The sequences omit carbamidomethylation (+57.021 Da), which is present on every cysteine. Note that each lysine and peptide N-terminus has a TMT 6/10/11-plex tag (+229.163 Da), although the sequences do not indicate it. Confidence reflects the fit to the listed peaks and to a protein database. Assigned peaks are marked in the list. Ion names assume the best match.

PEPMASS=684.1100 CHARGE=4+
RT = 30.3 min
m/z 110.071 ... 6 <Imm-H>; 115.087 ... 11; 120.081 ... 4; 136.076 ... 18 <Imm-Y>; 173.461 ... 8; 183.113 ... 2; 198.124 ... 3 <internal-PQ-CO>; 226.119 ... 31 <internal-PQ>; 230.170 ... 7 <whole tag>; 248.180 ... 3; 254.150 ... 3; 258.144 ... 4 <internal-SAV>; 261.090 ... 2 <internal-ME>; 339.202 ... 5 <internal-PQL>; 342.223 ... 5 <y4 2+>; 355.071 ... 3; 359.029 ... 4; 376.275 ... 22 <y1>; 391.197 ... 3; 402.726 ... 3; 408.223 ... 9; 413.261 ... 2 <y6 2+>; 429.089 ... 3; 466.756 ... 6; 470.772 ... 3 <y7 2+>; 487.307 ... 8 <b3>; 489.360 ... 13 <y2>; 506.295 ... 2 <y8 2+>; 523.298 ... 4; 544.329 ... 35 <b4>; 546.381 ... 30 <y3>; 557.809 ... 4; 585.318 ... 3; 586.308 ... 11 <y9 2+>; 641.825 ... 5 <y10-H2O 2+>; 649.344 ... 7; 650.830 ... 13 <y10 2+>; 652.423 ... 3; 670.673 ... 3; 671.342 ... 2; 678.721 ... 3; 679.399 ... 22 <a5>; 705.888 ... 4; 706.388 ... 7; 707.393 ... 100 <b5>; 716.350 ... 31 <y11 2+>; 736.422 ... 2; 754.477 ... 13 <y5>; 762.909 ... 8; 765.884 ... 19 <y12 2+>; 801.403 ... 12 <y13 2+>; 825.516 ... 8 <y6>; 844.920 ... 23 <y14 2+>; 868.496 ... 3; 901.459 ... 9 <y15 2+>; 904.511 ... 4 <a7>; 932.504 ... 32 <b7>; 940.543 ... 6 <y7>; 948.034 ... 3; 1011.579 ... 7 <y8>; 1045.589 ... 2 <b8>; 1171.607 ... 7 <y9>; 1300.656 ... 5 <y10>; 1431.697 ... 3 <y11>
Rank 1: TGVGYPQLSAVMECADAAHGLK
Reliability: very high
Formula: C113[13C]8H195N29[15N]2O36S2
Monoisotopic mass: 2732.4032 Da
Precursor error: +2.8 ppm
Intensity explained: 82%
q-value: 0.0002
Species: Homo sapiens

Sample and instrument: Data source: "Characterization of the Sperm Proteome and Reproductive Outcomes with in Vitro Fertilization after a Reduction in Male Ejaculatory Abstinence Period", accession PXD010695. In terms of species, the sample is from Homo sapiens. Sample conditions: material: sperm from semen; clinical group: normal. Enzyme: trypsin. Acquired on Orbitrap Fusion with HCD.